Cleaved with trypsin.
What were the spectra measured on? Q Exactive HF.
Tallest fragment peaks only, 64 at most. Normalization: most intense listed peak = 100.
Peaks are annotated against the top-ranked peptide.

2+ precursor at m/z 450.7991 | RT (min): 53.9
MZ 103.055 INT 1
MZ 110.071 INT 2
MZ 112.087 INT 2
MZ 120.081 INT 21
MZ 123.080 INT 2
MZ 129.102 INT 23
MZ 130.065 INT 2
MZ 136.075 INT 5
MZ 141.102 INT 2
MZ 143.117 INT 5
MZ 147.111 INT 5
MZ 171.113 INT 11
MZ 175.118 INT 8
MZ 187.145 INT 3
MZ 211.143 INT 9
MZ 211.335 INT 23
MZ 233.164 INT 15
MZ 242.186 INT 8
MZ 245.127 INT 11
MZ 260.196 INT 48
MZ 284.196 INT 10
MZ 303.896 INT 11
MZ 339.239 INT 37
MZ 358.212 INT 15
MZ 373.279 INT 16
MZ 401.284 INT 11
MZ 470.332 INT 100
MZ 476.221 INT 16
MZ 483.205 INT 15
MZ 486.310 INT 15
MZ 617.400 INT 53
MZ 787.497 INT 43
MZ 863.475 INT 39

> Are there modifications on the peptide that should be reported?
Nope.

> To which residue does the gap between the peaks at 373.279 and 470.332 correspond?
The observed gap, 97.053, agrees with the residue mass of proline (P), 97.053.

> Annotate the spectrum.
260.196 -> y2 +KI | 373.279 -> y3 +L | 470.332 -> y4 +P | 617.400 -> y5 +F | 171.113 -> b2 +LG | 284.196 -> b3 +L | 242.186 -> y2-H2O | 143.117 -> a2 | 211.143 -> internal PL | 245.127 -> internal FP | 339.239 -> internal PLK | 358.212 -> internal LFP | 486.310 -> internal FPLK | 120.081 -> imm(F)

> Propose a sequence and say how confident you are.
LGLFPLKI (99%)

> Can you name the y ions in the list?
y2, y3, y4 and y5.

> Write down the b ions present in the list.
b2 and b3.